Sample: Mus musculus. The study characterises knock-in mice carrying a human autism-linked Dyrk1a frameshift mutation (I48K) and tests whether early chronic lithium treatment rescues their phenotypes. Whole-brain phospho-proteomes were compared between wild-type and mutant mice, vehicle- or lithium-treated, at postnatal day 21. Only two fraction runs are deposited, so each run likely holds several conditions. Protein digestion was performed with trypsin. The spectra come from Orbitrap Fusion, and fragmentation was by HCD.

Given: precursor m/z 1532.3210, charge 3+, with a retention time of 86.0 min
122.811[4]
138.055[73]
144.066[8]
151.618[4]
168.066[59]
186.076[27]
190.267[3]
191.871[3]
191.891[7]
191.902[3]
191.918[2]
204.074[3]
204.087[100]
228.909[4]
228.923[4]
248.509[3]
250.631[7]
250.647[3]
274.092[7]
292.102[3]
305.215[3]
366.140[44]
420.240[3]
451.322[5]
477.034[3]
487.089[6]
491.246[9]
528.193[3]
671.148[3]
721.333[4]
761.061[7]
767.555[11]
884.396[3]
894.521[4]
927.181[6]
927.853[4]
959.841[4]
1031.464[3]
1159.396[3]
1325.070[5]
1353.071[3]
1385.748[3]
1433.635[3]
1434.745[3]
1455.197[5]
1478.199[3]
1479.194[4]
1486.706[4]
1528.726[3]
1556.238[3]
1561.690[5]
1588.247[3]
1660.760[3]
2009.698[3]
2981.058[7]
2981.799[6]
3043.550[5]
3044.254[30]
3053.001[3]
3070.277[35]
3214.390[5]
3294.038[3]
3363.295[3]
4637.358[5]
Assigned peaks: [(138.055, "ox HexNAc fragment"), (144.066, "ox HexNAc fragment"), (168.066, "ox HexNAc-2H2O"), (186.076, "ox HexNAc-H2O"), (204.087, "ox HexNAc"), (305.215, "whole tag"), (366.140, "ox HexHexNAc"), (420.240, "b(1)"), (451.322, "y(1)"), (528.193, "ox Hex2HexNAc"), (721.333, "b(4)"), (884.396, "b(5)"), (1031.464, "b(6)"), (1433.635, "b(9)"), (1486.706, "Y0++"), (1561.690, "b(10)"), (1588.247, "Y1++"), (1660.760, "b(11)")]
Possible peptides:
- (tmtpro)-DEGDYFC(cam)ELQVSGANPM(ox)SSNK(tmtpro), glycosylated (about 1623 Da of glycan, composition uncertain) (highly likely, 90%)